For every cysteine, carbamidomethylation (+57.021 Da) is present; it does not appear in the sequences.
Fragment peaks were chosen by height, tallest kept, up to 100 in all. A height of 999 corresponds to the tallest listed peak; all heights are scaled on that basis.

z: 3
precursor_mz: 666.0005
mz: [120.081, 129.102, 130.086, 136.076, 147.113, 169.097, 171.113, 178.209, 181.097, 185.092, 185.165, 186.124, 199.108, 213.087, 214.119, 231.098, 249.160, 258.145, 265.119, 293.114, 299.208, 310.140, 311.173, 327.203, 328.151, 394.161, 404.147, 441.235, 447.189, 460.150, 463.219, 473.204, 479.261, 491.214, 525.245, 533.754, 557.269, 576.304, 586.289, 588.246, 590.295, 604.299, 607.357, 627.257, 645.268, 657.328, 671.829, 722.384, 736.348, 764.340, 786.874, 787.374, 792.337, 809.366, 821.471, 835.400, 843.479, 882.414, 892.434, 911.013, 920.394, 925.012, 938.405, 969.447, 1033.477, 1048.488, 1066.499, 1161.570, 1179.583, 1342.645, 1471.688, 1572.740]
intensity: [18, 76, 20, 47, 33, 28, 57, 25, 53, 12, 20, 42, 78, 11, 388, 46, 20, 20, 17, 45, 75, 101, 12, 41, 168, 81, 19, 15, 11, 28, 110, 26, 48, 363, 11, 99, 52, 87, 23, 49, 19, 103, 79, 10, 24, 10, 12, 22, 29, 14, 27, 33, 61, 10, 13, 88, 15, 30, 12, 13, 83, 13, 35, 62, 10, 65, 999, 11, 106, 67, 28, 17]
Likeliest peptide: GGVIPTEYIPSCDKGFQK, 99%
Mods: only the fixed ones; Calculated monoisotopic mass: 1994.9772 Da; Intensity explained: 84%; Backbone bonds with an ion: 13 of 17; Precursor neutral mass: 1994.980 Da; Residues whose order the peaks leave open: G1-V3, G15-Q17
Annotated peaks:
| m/z | ion |
|---|---|
| 1066.499 | y9 |
| 214.119 | b3 |
| 491.214 | internal PTEY |
| 328.151 | internal PTE |
| 1179.583 | y10 |
| 604.299 | internal PTEYI |
| 310.140 | internal PTE-H2O |
| 533.754 | y9++ |
| 835.400 | y14++ |
| 394.161 | internal TEY |
| 607.357 | y5 |
| 199.108 | internal PT |
| 129.102 | y1-H2O |
| 299.208 | a4 |
| 1342.645 | y11 |
| 1048.488 | y9-H2O |
| 969.447 | y8 |
| 171.113 | internal PT-CO |
| 181.097 | internal PT-H2O |
| 588.246 | internal PSCDK |
| 479.261 | y4 |
| 136.076 | imm. Y |
| 231.098 | internal TE |
| 293.114 | internal EY |
| 186.124 | a3 |
| 327.203 | b4 |
| 147.113 | y1 |
| 787.374 | y13++ 13C |
| 882.414 | y7 |
| 736.348 | y12++ |
| 460.150 | internal PSCD |
| 1471.688 | y12 |
| 786.874 | y13++ |
| 645.268 | internal PSCDKG |
| 722.384 | y6 |
| 258.145 | y2-NH3 |
| 130.086 | y1-NH3 |
| 590.295 | y10++ |
| 120.081 | imm. F |
| 1572.740 | y13 |
| 265.119 | internal EY-CO |
| 441.235 | internal IPTE |
| 671.829 | y11++ |
| 185.092 | internal PS |
| 1161.570 | y10-H2O |
| 525.245 | y9-NH3++ |
| 213.087 | internal TE-H2O |

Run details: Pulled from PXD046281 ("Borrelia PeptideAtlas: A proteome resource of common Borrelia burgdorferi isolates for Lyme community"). Material from Borreliella burgdorferi was analysed. Proteome resource for common Borrelia burgdorferi isolates, built from total proteome, secretome and membrane proteome datasets of laboratory and infective isolates grown under different conditions. These runs cover B31 in stationary phase, surface-biotinylated membrane proteome of B31-5A4, and a high pH fractionated total proteome of B31-5A4. Experimental condition: run type: fraction series; strain: B31-5A4; extract: total proteome, high pH reversed-phase fractionation; fraction: fraction 7.